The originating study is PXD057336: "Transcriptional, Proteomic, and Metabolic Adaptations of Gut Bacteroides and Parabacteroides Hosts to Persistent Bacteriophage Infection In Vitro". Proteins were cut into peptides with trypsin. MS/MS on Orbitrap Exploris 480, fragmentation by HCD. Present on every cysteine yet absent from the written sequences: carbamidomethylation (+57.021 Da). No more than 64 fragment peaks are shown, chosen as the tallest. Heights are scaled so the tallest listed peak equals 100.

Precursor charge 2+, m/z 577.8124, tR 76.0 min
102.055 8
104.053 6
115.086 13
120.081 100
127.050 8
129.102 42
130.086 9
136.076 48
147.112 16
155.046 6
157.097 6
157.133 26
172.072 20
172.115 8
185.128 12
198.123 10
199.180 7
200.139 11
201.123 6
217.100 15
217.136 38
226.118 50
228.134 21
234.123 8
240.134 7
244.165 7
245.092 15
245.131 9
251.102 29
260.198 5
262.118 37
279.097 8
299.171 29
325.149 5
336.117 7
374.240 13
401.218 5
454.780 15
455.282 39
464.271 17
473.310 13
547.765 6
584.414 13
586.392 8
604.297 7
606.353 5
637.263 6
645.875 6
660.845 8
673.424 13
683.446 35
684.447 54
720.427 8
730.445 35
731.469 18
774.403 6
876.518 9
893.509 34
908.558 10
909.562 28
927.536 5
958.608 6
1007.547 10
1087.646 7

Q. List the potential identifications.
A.
- FNYGSLVNLK, 0.99

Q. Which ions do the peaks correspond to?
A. {"147.112": "y1 +K", "260.198": "y2 +L", "374.240": "y3 +N", "473.310": "y4 +V", "586.392": "y5 +L", "673.424": "y6 +S", "730.445": "y7 +G", "893.509": "y8 +Y", "1007.547": "y9 +N", "262.118": "b2 +FN", "129.102": "y1-H2O", "130.086": "y1-NH3", "245.092": "b2-NH3", "234.123": "a2", "120.081": "F immonium", "136.076": "Y immonium"}

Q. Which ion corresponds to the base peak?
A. What appears at m/z 120.081 is F immonium, namely the immonium ion of phenylalanine.

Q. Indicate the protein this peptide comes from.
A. Porin family protein (DWX27_02435, A0A3E4KNG1, Bacteroides intestinalis), residues 80 to 89.

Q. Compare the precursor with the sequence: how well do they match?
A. The deviation from the calculated m/z of 577.8139 is -2.5 ppm.